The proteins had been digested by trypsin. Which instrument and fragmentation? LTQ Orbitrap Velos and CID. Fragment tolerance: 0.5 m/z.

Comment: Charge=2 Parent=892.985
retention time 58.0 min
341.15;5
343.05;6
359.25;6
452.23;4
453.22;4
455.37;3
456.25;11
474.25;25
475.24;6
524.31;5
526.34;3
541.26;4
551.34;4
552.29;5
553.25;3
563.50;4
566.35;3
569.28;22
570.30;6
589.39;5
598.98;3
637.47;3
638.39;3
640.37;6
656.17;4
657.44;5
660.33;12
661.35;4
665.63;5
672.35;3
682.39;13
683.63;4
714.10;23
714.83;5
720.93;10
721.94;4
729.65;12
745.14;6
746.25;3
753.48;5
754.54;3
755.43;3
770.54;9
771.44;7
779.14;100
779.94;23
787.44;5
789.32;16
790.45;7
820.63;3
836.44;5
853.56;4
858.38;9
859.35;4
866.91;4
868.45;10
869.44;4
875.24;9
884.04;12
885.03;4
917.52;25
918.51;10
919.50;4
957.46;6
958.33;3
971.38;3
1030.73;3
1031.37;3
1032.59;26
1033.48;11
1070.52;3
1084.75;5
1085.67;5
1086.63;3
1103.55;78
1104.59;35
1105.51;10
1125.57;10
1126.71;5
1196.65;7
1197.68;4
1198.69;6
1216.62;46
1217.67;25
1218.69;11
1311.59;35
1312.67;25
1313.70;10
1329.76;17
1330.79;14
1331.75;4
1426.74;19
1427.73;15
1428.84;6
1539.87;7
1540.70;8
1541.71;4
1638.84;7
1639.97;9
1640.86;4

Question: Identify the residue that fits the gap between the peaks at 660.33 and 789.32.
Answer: Measured gap 128.99 versus residue mass 129.04: a match to glutamate (E).

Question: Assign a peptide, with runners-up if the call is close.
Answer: LDVQLIADKEADDLVK [confident]

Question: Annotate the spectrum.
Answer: 359.25 -> y3 +LVK, 474.25 -> y4 +D, 589.39 -> y5 +D, 660.33 -> y6 +A, 789.32 -> y7 +E, 917.52 -> y8 +K, 1032.59 -> y9 +D, 1103.55 -> y10 +A, 1216.62 -> y11 +I, 1329.76 -> y12 +L, 729.65 -> y13^2 +Q, 779.14 -> y14^2 +V, 836.44 -> y15^2 +D, 456.25 -> b4, 569.28 -> b5 +L, 682.39 -> b6 +I, 753.48 -> b7 +A, 868.45 -> b8 +D, 1125.57 -> b10 +KE, 1196.65 -> b11 +A, 1311.59 -> b12 +D, 1426.74 -> b13 +D, 714.10 -> b13^2, 1638.84 -> b15 +LV, 341.15 -> y3-18, 1198.69 -> y11-18, 551.34 -> b5-18, 541.26 -> a5, 884.04 -> prec-18^2, 475.24 -> y4 isotope, 570.30 -> b5 isotope, 661.35 -> y6 isotope, 754.54 -> b7 isotope, 790.45 -> y7 isotope, 869.44 -> b8 isotope, 918.51 -> y8 isotope, 1033.48 -> y9 isotope, 1104.59 -> y10 isotope, 1126.71 -> b10 isotope, 1197.68 -> b11 isotope, 1217.67 -> y11 isotope, 1330.79 -> y12 isotope, 1427.73 -> b13 isotope

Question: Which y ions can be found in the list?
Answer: y3, y4, y5, y6, y7, y8, y9, y10, y11, y12, y13, y14 and y15.